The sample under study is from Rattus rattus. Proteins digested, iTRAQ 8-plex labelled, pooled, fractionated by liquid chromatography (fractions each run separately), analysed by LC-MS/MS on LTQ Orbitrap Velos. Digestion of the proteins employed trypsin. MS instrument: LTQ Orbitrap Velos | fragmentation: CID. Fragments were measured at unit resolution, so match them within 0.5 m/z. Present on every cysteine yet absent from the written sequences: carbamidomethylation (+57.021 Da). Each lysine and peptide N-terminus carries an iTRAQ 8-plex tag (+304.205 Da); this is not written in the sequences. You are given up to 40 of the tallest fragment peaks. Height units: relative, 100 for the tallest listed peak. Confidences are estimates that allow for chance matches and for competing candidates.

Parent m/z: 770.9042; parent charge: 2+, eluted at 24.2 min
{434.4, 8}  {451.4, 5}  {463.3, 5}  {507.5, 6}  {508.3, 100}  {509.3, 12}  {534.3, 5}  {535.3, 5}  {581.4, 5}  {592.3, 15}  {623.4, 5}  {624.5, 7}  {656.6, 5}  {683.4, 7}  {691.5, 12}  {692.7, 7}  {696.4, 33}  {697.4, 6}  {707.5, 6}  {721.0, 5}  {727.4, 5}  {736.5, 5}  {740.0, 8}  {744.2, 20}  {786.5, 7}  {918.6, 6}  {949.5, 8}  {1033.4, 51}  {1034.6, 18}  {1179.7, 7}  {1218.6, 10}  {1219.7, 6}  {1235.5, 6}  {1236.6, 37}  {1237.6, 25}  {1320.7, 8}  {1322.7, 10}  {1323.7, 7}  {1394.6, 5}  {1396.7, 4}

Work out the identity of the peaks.
  451.4 y1
  508.3 y2
  623.4 y3
  786.5 y4
  949.5 y5
  1179.7 y7
  463.3 b2
  592.3 b3
  918.6 b5
  1033.4 b6
  434.4 y1-NH3
  727.4 a4
  509.3 y2 iso1
  1034.6 b6 iso1

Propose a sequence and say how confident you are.
GTEYYDGK [secure, 99%]

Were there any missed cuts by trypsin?
Zero.

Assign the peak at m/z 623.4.
Peak at m/z 623.4, assigned y3: the last 3 residues (DGK), charge 1+.

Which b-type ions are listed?
b2, b3, b5 and b6.